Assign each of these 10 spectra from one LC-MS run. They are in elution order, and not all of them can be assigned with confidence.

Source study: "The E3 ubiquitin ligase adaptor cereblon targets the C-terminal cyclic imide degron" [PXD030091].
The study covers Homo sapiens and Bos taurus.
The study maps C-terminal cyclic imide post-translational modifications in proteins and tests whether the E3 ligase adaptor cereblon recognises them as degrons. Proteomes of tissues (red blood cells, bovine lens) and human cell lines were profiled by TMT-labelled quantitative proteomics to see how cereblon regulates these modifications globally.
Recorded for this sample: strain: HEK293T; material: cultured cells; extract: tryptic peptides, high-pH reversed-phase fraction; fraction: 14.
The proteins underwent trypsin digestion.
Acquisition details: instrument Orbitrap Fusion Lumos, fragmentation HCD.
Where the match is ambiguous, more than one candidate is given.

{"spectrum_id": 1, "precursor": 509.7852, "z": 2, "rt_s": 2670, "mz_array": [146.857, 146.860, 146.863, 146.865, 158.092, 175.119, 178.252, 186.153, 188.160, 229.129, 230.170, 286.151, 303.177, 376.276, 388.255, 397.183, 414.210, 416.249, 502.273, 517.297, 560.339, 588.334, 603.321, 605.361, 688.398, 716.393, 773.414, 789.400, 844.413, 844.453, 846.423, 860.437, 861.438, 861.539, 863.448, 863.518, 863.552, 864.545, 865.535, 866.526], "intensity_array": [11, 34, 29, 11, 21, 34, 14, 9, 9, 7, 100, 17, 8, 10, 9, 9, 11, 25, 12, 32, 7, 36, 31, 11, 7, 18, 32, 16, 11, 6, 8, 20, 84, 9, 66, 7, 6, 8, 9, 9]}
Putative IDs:
  [TMT6plex]-WTAQGAR (0.90)
Modifications: a TMT 6/10/11-plex tag on the N-terminus; Chemical formula: C42[13C]4H72N13[15N]O12; Precursor neutral mass: 1017.556 Da
Ion assignments:
158.092 y1-NH3
175.119 y1
229.129 y2-NH3
230.170 whole tag
286.151 y3-NH3
303.177 y3
388.255 a1
414.210 y4-NH3
416.249 b1
502.273 y5
517.297 b2
560.339 a3
588.334 b3
603.321 y6
688.398 a4
716.393 b4
773.414 b5
844.453 b6

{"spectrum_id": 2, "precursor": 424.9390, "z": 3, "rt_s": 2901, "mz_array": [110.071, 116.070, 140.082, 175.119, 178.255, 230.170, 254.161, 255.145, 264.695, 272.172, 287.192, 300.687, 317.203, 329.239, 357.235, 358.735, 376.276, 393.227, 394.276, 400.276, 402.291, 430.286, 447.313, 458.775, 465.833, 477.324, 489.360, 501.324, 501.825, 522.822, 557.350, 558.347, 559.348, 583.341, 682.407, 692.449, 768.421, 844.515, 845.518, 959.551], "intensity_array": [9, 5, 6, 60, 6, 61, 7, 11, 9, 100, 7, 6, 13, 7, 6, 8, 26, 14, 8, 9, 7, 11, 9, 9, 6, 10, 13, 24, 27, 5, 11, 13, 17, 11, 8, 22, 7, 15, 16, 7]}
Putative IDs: unassigned
Precursor neutral mass: 1271.795 Da

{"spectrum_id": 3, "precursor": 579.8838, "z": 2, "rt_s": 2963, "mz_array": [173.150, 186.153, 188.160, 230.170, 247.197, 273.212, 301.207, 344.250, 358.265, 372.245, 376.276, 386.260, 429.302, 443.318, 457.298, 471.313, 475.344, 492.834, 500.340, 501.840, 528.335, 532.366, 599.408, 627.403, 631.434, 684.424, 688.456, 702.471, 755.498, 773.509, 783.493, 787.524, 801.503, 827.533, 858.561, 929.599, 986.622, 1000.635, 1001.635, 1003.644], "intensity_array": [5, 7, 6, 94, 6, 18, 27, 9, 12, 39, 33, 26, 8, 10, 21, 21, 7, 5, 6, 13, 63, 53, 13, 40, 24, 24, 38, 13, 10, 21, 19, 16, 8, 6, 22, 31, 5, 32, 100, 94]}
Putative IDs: unassigned
Precursor neutral mass: 1157.753 Da

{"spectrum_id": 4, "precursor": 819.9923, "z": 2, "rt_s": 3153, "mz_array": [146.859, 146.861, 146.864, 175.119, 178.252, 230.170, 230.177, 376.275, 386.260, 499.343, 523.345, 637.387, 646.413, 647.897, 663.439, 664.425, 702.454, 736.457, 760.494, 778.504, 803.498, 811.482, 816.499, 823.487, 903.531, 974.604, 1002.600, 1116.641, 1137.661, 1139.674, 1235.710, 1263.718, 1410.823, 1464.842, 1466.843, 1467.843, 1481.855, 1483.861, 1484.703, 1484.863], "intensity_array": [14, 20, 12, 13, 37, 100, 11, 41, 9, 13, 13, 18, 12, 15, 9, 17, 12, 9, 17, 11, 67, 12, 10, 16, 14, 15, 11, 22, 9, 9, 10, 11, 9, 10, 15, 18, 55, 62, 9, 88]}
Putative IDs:
  [TMT6plex]-DK[TMT6plex]NSVNFK[TMT6plex] (0.99)
Modifications: a TMT 6/10/11-plex tag on the N-terminus, a TMT 6/10/11-plex tag on K2 and a TMT 6/10/11-plex tag on K8; Chemical formula: C65[13C]12H126N15[15N]3O20; Precursor neutral mass: 1637.970 Da
Ion assignments:
230.170 whole tag
376.275 y1
523.345 y2
637.387 y3
647.897 y7^2+
702.454 b2
736.457 y4
811.482 precursor-NH3^2+
816.499 b3
823.487 y5
903.531 b4
974.604 a5
1002.600 b5
1116.641 b6
1235.710 a7
1263.718 b7

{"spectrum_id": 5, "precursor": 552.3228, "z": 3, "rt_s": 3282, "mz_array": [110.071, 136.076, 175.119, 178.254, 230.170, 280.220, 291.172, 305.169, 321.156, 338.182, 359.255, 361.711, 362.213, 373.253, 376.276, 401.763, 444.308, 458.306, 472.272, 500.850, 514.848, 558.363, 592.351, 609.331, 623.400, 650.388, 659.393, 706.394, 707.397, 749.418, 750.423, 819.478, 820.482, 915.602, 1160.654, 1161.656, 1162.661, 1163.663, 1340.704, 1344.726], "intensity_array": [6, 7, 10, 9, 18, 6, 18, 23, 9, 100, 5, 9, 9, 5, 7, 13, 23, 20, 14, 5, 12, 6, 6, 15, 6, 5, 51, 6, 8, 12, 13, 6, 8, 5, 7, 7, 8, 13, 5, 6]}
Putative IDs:
  [TMT6plex]-K[TMT6plex]GTGLLSSDYR (0.99)
Modifications: a TMT 6/10/11-plex tag on the N-terminus and a TMT 6/10/11-plex tag on K1; Chemical formula: C67[13C]8H125N17[15N]2O22; Precursor neutral mass: 1653.947 Da
Ion assignments:
136.076 immonium Y
175.119 y1
230.170 whole tag
321.156 y2-NH3
338.182 y2
373.253 b3^2+
401.763 b4^2+
458.306 b5^2+
514.848 b6^2+
558.363 b7^2+
650.388 b9-H2O^2+
659.393 b9^2+
915.602 b5

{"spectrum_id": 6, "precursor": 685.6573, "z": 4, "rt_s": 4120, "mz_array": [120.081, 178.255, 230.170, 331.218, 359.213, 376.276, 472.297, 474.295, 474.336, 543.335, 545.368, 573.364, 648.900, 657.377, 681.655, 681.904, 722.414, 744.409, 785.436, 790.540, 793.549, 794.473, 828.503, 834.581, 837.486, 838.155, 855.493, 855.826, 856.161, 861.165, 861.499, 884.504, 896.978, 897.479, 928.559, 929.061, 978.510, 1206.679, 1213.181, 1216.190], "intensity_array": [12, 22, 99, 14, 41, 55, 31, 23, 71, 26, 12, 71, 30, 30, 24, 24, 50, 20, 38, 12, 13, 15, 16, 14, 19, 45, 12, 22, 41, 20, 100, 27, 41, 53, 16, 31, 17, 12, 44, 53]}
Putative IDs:
  [TMT6plex]-ELANQVSK[TMT6plex]DFSDITK[TMT6plex]K[TMT6plex] (0.99)
Modifications: a TMT 6/10/11-plex tag on the N-terminus, a TMT 6/10/11-plex tag on K8, a TMT 6/10/11-plex tag on K15 and a TMT 6/10/11-plex tag on K16; Chemical formula: C111[13C]16H211N25[15N]4O36; Precursor neutral mass: 2738.600 Da
Ion assignments:
120.081 immonium F
230.170 whole tag
331.218 a1
359.213 b1
376.276 y1
472.297 b2
474.336 y4^2+
543.335 b3
648.900 y7^2+
657.377 b4
722.414 b9^2+
785.436 b5
794.473 y15^3+
834.581 y3
884.504 b6
896.978 b12^2+
897.479 b12^2+ isotope
928.559 y10^2+
929.061 y10^2+ isotope

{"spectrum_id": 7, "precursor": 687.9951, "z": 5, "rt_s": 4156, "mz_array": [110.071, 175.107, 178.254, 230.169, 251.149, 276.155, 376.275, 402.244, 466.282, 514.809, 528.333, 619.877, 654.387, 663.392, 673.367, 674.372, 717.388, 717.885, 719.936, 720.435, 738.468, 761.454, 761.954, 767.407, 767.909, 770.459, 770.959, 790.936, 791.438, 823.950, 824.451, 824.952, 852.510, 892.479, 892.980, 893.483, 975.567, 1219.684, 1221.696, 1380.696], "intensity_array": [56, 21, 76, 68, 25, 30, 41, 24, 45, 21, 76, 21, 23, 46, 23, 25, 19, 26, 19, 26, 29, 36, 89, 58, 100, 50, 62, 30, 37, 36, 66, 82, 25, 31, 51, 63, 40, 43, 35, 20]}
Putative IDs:
  [TMT6plex]-NTK[TMT6plex]EPPLSLTIHLTSPVVREEMEK[TMT6plex] (0.90)
Modifications: a TMT 6/10/11-plex tag on the N-terminus, a TMT 6/10/11-plex tag on K3 and a TMT 6/10/11-plex tag on K24; Chemical formula: C144[13C]12H262N35[15N]3O45S; Precursor neutral mass: 3434.939 Da
Ion assignments:
110.071 immonium H
230.169 whole tag
376.275 y1
466.282 b4^2+
514.809 b5^2+
619.877 b7^2+
654.387 b8-H2O^2+
663.392 b8^2+
673.367 y9^2+
719.936 b9^2+
720.435 b9^2+ isotope
761.454 b10-H2O^2+
767.407 y11^2+
767.909 y11^2+ isotope
770.459 b10^2+
770.959 b10^2+ isotope
823.950 y12^2+
824.451 y12^2+ isotope
824.952 y12^2+ 2nd isotope
892.479 y13^2+
892.980 y13^2+ isotope
893.483 y13^2+ 2nd isotope

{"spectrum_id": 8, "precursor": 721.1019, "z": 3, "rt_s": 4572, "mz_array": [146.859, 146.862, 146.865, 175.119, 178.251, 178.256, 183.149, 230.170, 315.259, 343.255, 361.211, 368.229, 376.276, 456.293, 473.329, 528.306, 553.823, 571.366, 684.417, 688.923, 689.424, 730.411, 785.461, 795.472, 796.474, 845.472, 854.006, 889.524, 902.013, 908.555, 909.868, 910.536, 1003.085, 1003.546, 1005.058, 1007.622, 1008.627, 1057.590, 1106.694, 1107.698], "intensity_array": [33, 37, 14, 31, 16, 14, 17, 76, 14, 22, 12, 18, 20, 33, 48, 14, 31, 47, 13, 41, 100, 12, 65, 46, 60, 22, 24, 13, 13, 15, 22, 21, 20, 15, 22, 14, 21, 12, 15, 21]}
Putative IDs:
  [TMT6plex]-LLDVDNRVVLPIEAPIR (0.99)
Modifications: a TMT 6/10/11-plex tag on the N-terminus; Chemical formula: C95[13C]4H170N25[15N]O27; Precursor neutral mass: 2160.284 Da
Ion assignments:
175.119 y1
230.170 whole tag
315.259 a1
343.255 b1
368.229 y3-NH3
456.293 y4
528.306 b7^2+
571.366 b3
688.923 y12^2+
785.461 b5
795.472 y7
908.555 y8
1007.622 y9
1106.694 y10
1107.698 y10 isotope

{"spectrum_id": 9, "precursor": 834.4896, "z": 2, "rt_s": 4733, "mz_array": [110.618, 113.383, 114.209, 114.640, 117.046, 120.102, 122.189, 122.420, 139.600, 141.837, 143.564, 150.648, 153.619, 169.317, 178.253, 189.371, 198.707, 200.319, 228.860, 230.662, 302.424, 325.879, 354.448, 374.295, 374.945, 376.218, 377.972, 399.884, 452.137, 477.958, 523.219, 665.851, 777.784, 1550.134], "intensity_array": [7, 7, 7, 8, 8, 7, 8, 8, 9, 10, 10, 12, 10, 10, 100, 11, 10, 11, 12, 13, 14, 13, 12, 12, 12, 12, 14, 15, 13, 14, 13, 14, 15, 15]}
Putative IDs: no reliable match
Precursor neutral mass: 1666.965 Da

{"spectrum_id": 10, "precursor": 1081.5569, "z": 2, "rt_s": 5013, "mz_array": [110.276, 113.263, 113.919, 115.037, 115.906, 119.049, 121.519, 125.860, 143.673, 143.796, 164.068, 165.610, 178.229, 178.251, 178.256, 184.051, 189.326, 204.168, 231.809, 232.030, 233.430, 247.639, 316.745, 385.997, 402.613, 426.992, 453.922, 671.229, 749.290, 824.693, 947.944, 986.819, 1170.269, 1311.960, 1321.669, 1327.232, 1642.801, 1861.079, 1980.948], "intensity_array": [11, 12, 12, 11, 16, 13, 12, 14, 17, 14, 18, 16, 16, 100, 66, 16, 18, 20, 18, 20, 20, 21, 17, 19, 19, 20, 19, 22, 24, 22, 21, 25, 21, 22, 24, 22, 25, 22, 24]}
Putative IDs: not identified
Precursor neutral mass: 2161.099 Da